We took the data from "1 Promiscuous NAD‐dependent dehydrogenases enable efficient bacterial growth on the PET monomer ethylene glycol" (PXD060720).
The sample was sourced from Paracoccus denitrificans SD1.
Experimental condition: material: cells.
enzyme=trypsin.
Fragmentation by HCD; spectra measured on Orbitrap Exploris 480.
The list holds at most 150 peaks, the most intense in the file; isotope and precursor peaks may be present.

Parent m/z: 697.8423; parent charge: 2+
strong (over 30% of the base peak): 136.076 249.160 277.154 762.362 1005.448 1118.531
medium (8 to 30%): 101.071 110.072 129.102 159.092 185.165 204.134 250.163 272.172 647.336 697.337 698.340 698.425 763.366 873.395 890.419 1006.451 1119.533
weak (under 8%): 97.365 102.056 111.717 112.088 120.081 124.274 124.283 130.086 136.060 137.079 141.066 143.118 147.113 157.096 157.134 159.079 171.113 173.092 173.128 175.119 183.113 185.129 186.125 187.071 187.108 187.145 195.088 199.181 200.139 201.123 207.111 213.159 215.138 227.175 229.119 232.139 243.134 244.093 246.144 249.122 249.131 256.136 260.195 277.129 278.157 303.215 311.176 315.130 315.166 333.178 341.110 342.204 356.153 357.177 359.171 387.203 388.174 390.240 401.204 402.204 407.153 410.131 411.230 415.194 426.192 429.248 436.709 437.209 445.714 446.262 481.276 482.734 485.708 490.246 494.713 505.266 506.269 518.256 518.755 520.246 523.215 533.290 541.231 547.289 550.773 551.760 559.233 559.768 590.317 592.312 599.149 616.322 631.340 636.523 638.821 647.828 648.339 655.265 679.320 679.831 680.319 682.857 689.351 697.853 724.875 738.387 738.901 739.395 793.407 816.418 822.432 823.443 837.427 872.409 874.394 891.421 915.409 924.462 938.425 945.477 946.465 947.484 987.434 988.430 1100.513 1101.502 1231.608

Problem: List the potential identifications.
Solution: YLLDQN(deam)GGSLEGK (0.99)

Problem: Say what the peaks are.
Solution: 249.160 (a2), 136.076 (immonium Y), 277.154 (b2), 1118.531 (y11), 1005.448 (y10), 762.362 (y8), 647.336 (y7), 204.134 (y2), 873.395 (y9-NH3), 890.419 (y9), 1119.533 (y11 13C), 1006.451 (y10 13C), 129.102 (y1-H2O), 763.366 (y8 13C), 101.071 (immonium Q), 250.163 (a2 13C), 333.178 (y3), 278.157 (b2 13C), 648.339 (y7 13C), 147.113 (y1), 201.123 (int SL), 173.128 (int SL-CO), 590.317 (y6), 874.394 (y9-NH3 13C), 446.262 (y4), 199.181 (int LL-CO), 229.119 (int LD), 533.290 (y5), 315.166 (y3-H2O), 505.266 (b4), 891.421 (y9 13C), 872.409 (y9-H2O), 390.240 (b3), 244.093 (int DQ), 436.709 (y9-H2O 2+), 1100.513 (y11-H2O), 137.079 (immonium Y 13C), 357.177 (int LDQ), 186.125 (y2-H2O), 130.086 (y1-NH3), 187.071 (int EG), 988.430 (y10-NH3), 183.113 (int SL-H2O), 1101.502 (y11-NH3), 342.204 (int LLD), 987.434 (y10-H2O), 1231.608 (y12), 215.138 (int LE-CO), 437.209 (y9-H2O 2+ 13C), 227.175 (int LL), 559.768 (y11 2+), 102.056 (immonium E), 445.714 (y9 2+), 187.108 (y2-NH3), 243.134 (int LE), 494.713 (y10-NH3 2+), 506.269 (b4 13C)

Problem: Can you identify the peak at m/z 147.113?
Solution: m/z 147.113, ion y1, the last residue (K), charge 1+.

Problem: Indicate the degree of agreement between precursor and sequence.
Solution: Since the calculated m/z is 697.8435, the error works out to -1.8 ppm.

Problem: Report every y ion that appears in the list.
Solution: y1, y2, y3, y4, y5, y6, y7, y8, y9, y10, y11 and y12.